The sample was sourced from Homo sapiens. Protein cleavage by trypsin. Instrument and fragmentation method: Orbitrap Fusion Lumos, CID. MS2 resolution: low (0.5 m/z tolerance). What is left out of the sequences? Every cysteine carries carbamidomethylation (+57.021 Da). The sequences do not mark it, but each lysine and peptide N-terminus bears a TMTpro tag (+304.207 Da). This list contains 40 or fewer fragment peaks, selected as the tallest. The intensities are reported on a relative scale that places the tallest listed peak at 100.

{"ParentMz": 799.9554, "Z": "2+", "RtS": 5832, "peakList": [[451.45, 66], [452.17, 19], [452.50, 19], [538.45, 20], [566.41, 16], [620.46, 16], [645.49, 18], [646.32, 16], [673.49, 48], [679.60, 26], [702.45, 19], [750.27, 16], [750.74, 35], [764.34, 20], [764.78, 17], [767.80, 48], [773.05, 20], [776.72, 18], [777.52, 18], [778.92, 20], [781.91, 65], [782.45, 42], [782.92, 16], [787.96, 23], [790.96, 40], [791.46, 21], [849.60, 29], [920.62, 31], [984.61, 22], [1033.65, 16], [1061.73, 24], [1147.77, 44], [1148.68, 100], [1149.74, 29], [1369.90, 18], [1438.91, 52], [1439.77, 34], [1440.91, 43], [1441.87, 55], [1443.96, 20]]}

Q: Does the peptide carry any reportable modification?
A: None to report.

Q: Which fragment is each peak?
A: y1 (451.45), y2 (566.41), y3 (679.60), y4 (750.74), y6 (984.61), y7 (1147.77), b3 (702.45), b4 (849.60), b5 (920.62), b6 (1033.65), b7 (1148.68), precursor-H2O++ (790.96), b7 isotope (1149.74)

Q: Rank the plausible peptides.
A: FYSFALDK
Match confidence: almost certain

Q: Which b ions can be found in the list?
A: b3, b4, b5, b6 and b7.